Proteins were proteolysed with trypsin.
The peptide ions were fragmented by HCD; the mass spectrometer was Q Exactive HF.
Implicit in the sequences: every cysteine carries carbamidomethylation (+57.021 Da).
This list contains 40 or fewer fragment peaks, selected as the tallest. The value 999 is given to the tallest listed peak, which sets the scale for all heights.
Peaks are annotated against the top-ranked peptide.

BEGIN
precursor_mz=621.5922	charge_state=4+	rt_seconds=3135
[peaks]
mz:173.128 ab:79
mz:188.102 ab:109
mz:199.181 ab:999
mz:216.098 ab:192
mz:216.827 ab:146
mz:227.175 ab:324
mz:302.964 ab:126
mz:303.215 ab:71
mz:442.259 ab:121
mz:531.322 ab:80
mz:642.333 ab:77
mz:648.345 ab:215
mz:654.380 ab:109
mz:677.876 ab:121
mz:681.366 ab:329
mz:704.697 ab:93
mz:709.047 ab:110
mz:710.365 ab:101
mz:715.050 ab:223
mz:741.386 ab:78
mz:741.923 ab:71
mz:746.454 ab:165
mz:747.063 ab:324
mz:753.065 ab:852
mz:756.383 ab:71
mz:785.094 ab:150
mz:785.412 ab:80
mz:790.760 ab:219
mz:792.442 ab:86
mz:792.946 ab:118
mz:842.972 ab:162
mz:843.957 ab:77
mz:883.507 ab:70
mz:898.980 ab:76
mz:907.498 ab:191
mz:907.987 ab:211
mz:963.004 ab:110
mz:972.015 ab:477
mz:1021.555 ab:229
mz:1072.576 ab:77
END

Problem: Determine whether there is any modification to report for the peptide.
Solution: No, nothing to report.

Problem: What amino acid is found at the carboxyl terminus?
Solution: The residue is lysine (K).

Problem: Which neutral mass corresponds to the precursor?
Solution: From (m/z − 1.00728) × 4 we get 2482.340 Da.

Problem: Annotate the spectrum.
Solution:
  303.22 y2 +RK
  531.32 y4 +LD
  746.45 y6 +SK
  883.51 y7 +H
  677.88 y12^2
  741.92 y13^2 +K
  792.44 y14^2 +T
  842.97 y15^2 +T
  907.50 y16^2 +E
  972.02 y17^2 +E
  648.35 y17^3
  1021.56 y18^2 +V
  681.37 y18^3
  715.05 y19^3 +T
  753.07 y20^3 +N
  790.76 y21^3 +L
  227.18 b2 +LL
  898.98 y16-17^2
  963.00 y17-18^2
  199.18 a2
  188.10 int(NT-28)
  216.10 int(NT)
  792.95 y14^2 M+1

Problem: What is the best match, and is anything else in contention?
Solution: LLNTVEETTKDVSGLHSKLDRK, probability 0.99